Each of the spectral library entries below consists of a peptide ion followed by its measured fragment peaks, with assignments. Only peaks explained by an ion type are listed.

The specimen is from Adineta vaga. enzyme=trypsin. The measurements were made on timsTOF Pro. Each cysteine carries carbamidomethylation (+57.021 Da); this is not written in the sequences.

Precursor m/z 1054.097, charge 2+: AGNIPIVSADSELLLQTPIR
243.110 10 b3
328.199 17 a4
356.194 20 b4
385.258 5 y3
453.247 4 b5
486.302 13 y4
549.306 2 b6-NH3
566.330 7 b6
583.311 3 internal PIVSAD
614.361 16 y5
637.406 7 a7
648.376 3 b7-NH3
665.399 26 b7
727.447 20 y6
752.427 7 b8
805.458 4 b9-H2O
823.469 3 b9
840.531 7 y7
938.487 2 b10
953.614 7 y8
1025.529 2 b11
1154.569 2 b12
1169.696 5 y10
1267.652 3 b13
1355.755 4 y12
1442.781 12 y13
1541.848 2 y14
1733.979 4 y16-H2O
1751.992 61 y16
1865.075 4 y17
2107.177 100 p
Posterior probability: 99%

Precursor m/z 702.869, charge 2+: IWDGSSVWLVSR
262.153 4 y2
272.175 10 a2
300.172 14 b2
302.112 4 internal WD
359.138 5 internal WDG
361.221 14 y3
415.199 5 b3
472.219 6 b4
474.306 10 y4
637.811 18 y11-NH3++
660.385 32 y5
759.454 6 y6
846.484 25 y7
933.519 11 y8
972.528 3 y9-H2O
990.536 35 y9
1105.567 100 y10
1291.638 16 y11
Posterior probability: 99%

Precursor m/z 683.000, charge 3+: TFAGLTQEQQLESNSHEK
221.129 30 a2
249.124 16 b2
320.162 7 b3
462.274 6 a5
490.266 6 b5
591.288 7 y10-H2O++
591.311 5 b6
614.289 13 y5
701.325 28 y6
719.373 6 b7
770.353 6 y13-H2O++
827.386 4 y14-NH3++
830.365 55 y7
835.907 9 y14++
890.923 7 y16-H2O++
943.451 39 y8
1054.481 7 y9-NH3
1071.505 21 y9
1199.570 15 y10
1310.591 4 y11-H2O
1438.650 12 y12-H2O
1456.679 4 y12
1539.699 12 y13-H2O
1557.721 50 y13
1670.804 16 y14
1709.804 20 y15-H2O
1727.822 80 y15
1780.857 22 y16-H2O
1798.864 100 y16
Posterior probability: 99%

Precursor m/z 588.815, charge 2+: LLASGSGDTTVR
227.177 5 b2
298.215 4 b3
375.233 2 y3
440.212 4 y9++
466.725 4 y10-H2O++
476.283 12 y4
631.303 2 y6-NH3
648.331 19 y6
735.363 16 y7
774.376 2 y8-H2O
792.384 42 y8
861.406 6 y9-H2O
879.417 60 y9
932.436 8 y10-H2O
950.453 100 y10
1045.526 5 y11-H2O
1063.547 17 y11
Posterior probability: 99%